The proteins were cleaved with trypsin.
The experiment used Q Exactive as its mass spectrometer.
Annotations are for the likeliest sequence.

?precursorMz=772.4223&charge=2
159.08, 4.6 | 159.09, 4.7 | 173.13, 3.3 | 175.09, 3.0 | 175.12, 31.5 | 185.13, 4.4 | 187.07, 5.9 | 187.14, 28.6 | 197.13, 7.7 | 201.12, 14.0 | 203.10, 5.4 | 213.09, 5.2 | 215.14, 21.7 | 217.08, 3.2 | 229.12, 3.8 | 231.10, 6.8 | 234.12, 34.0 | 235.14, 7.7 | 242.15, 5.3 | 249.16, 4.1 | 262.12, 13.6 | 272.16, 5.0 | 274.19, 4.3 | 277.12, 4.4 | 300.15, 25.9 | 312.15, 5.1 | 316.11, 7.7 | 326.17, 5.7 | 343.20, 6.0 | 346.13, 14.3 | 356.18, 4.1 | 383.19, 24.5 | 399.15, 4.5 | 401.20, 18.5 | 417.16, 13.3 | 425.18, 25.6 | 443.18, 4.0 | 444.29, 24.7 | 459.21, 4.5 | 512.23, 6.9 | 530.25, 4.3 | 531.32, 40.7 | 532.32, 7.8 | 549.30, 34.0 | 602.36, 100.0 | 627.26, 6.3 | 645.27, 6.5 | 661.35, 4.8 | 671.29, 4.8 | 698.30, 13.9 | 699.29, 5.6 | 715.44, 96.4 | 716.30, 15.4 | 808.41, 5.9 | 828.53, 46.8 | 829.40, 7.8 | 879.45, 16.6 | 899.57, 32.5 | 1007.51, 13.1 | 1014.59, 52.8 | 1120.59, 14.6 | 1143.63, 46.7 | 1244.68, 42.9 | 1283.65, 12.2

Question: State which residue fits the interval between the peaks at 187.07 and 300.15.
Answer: Spacing 113.08 -> leucine or isoleucine (L/I), residue mass 113.08.

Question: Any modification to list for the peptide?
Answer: No modifications to list.

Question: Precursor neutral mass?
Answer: 1542.830 Da, the result of (m/z minus 1.00728) times 2.

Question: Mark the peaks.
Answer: 175.12: y1, 274.19: y2, 444.29: y4, 531.32: y5, 602.36: y6, 715.44: y7, 828.53: y8, 899.57: y9, 1014.59: y10, 1143.63: y11, 1244.68: y12, 187.07: b2, 300.15: b3, 401.20: b4, 530.25: b5, 645.27: b6, 716.30: b7, 829.40: b8, 383.19: b4-H2O, 512.23: b5-H2O, 627.26: b6-H2O, 698.30: b7-H2O, 159.08: a2, 272.16: a3, 185.13: internal AL, 187.14: internal IT-CO, 197.13: internal IT-H2O, 201.12: internal DI-CO, 203.10: internal TE-CO, 213.09: internal TE-H2O, 215.14: internal IT, 229.12: internal DI, 231.10: internal TE, 316.11: internal EDA, 346.13: internal TED, 417.16: internal TEDA

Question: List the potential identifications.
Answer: ADITEDALIASGLVR
Probability: 0.99

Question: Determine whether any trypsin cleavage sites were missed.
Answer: No.

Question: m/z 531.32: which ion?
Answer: The signal at m/z 531.32 is annotated y5: the last 5 residues (SGLVR), charge 1+.